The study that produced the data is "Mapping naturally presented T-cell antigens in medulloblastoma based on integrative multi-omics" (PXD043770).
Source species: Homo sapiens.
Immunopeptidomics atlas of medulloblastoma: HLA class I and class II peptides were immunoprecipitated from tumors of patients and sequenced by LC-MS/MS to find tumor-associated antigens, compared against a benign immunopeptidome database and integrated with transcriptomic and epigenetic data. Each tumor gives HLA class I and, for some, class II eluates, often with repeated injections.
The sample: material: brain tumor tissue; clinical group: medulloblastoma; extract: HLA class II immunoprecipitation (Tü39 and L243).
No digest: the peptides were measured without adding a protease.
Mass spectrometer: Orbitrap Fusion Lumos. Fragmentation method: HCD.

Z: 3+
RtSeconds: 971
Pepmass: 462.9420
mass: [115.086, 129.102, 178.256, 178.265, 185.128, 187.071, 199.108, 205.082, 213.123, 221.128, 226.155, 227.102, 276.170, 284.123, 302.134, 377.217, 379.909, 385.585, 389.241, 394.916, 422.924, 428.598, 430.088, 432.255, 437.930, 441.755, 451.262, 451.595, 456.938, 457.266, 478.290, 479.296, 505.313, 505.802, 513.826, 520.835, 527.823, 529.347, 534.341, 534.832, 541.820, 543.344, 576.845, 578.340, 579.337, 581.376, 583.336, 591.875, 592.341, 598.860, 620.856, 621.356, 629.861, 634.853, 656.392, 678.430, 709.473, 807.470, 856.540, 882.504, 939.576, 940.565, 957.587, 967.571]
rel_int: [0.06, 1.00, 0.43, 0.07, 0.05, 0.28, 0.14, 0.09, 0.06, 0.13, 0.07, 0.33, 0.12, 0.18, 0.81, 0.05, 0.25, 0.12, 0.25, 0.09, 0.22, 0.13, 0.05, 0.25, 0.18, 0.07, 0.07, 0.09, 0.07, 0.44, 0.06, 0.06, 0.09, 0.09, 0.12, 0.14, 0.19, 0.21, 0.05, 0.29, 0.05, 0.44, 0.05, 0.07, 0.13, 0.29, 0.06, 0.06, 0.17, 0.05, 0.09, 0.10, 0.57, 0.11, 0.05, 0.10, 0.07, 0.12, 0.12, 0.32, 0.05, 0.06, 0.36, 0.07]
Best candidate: KTFKPKKNIPEG (prob. 0.99)
Modifications: none | Bonds covered: 7 of 11 | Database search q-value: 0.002
Matched peaks: 302.134 y3 | 629.861 y11 2+ | 457.266 parent-NH3 3+ | 543.344 b9 2+ | 882.504 y8 | 534.832 b9-NH3 2+ | 581.376 int(PKKNI) | 187.071 y2-H2O | 284.123 y3-H2O | 579.337 y10 2+ | 621.356 y11-H2O 2+ isotope | 678.430 int(PKKNIP) | 505.313 b4 | 205.082 y2 | 505.802 y9 2+ | 620.856 y11-H2O 2+ | 456.938 parent-H2O 3+ | 441.755 y8 2+ | 213.123 b2-NH3 | 478.290 b8-NH3 2+ | 591.875 b10 2+ | 656.392 b11 2+ | 377.217 b3 | 534.341 b9-H2O 2+